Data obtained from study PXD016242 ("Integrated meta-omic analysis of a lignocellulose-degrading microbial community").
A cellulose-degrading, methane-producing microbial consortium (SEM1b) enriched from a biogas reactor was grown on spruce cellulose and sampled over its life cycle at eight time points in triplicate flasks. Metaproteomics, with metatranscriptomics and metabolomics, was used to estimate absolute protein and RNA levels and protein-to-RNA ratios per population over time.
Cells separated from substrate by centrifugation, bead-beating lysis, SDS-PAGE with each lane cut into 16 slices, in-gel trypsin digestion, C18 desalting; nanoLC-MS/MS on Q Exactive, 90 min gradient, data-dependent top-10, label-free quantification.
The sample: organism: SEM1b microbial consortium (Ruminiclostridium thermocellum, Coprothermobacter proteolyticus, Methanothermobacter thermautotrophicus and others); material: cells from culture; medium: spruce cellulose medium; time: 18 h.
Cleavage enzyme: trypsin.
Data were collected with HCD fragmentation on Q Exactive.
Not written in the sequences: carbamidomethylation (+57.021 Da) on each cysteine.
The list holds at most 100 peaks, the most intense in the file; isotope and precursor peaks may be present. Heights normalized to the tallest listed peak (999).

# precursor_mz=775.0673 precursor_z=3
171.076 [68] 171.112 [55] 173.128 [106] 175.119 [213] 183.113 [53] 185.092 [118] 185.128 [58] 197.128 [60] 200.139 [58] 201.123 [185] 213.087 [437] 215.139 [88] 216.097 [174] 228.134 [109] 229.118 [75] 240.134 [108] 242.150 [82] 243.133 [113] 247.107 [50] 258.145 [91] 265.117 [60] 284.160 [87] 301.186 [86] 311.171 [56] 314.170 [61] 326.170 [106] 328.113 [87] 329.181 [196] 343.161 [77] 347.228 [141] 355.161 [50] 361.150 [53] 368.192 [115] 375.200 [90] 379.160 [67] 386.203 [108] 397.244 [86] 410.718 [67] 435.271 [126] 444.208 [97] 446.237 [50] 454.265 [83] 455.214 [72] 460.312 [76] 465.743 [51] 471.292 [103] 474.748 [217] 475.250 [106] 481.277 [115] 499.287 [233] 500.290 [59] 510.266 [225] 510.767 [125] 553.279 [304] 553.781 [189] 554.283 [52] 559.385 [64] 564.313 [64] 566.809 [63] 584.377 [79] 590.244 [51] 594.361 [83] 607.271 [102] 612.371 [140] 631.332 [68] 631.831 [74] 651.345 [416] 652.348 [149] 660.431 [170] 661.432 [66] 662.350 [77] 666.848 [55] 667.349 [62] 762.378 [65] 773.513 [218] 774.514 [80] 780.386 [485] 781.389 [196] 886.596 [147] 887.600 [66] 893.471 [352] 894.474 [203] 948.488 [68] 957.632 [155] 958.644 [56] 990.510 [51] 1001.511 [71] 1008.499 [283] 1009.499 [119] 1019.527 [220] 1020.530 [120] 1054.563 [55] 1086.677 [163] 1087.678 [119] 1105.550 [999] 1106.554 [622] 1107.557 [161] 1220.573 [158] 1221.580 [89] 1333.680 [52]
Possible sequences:
1. LSGALGIYTNLDPDIESEFLR | 0.99
Modified residues: none | Elemental formula: C104H163N25O35 | Error: +2.5 ppm | Bond coverage: 14 of 20 | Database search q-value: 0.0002 | Species: Coprothermobacter proteolyticus | Order not fixed by the main ion series: L1-S2, L5-G6, Y8-L11, F19-L20
Peak annotations:
- 171.112: internal LG
- 173.128: a2
- 175.119: y1
- 183.113: b2-H2O
- 185.092: internal DP-CO
- 185.128: internal AL
- 200.139: internal NL-CO
- 201.123: b2
- 213.087: internal DP
- 215.139: internal IE-CO
- 216.097: internal TN
- 228.134: internal NL
- 229.118: internal LD
- 240.134: b3-H2O
- 242.150: internal GAL
- 243.133: internal IE
- 247.107: internal YT-H2O
- 258.145: b3
- 265.117: internal YT
- 301.186: a4
- 311.171: b4-H2O
- 326.170: internal LDP
- 328.113: internal DPD
- 329.181: b4
- 343.161: internal NLD
- 361.150: internal YTN-H2O
- 379.160: internal YTN
- 435.271: y3
- 444.208: internal TNLD
- 455.214: internal PDIE
- 471.292: a6
- 481.277: b6-H2O
- 499.287: b6
- 500.290: b6 13C
- 553.279: y9++
- 553.781: y9++ 13C
- 554.283: y9++ 13C2
- 564.313: y4
- 584.377: a7
- 594.361: b7-H2O
- 612.371: b7
- 651.345: y5
- 652.348: y5 13C
- 762.378: y6-H2O
- 780.386: y6
- 781.389: y6 13C
- 893.471: y7
- 894.474: y7 13C
- 1008.499: y8
- 1009.499: y8 13C
- 1105.550: y9
- 1106.554: y9 13C
- 1107.557: y9 13C2
- 1220.573: y10
- 1221.580: y10 13C